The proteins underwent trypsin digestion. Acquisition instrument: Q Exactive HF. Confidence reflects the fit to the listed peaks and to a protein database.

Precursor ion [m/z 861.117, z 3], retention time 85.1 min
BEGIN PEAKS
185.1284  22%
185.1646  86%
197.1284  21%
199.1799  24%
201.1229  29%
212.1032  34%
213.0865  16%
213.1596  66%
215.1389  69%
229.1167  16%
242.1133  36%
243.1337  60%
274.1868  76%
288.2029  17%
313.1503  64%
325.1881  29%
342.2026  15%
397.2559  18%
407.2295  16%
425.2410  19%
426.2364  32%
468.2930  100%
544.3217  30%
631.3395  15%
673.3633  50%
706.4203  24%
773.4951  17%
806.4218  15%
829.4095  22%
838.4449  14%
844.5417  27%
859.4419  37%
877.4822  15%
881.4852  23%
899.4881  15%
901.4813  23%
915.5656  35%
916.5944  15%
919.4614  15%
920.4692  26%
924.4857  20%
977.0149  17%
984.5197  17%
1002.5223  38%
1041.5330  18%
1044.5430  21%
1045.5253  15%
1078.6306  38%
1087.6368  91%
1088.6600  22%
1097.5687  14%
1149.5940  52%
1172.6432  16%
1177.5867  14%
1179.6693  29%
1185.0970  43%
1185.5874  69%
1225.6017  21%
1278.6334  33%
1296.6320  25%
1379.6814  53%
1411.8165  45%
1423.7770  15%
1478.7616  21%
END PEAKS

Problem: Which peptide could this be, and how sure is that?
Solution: VLGTEELFEYLDKYHIELDVR, 0.90

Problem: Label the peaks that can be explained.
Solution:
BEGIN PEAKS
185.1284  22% unassigned
185.1646  86% a2
197.1284  21% unassigned
199.1799  24% unassigned
201.1229  29% unassigned
212.1032  34% unassigned
213.0865  16% unassigned
213.1596  66% b2
215.1389  69% unassigned
229.1167  16% unassigned
242.1133  36% unassigned
243.1337  60% unassigned
274.1868  76% y2
288.2029  17% unassigned
313.1503  64% unassigned
325.1881  29% unassigned
342.2026  15% unassigned
397.2559  18% unassigned
407.2295  16% unassigned
425.2410  19% unassigned
426.2364  32% unassigned
468.2930  100% unassigned
544.3217  30% unassigned
631.3395  15% y5
673.3633  50% unassigned
706.4203  24% unassigned
773.4951  17% unassigned
806.4218  15% unassigned
829.4095  22% unassigned
838.4449  14% unassigned
844.5417  27% unassigned
859.4419  37% unassigned
877.4822  15% unassigned
881.4852  23% y7
899.4881  15% unassigned
901.4813  23% unassigned
915.5656  35% unassigned
916.5944  15% unassigned
919.4614  15% b15²⁺
920.4692  26% y14²⁺
924.4857  20% unassigned
977.0149  17% y15²⁺
984.5197  17% unassigned
1002.5223  38% unassigned
1041.5330  18% y16²⁺
1044.5430  21% y8
1045.5253  15% unassigned
1078.6306  38% unassigned
1087.6368  91% unassigned
1088.6600  22% unassigned
1097.5687  14% unassigned
1149.5940  52% unassigned
1172.6432  16% y9
1177.5867  14% unassigned
1179.6693  29% unassigned
1185.0970  43% y19²⁺
1185.5874  69% unassigned
1225.6017  21% unassigned
1278.6334  33% unassigned
1296.6320  25% unassigned
1379.6814  53% unassigned
1411.8165  45% unassigned
1423.7770  15% unassigned
1478.7616  21% unassigned
END PEAKS

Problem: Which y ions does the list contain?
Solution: y2, y5, y7, y8, y9, y14, y15, y16 and y19.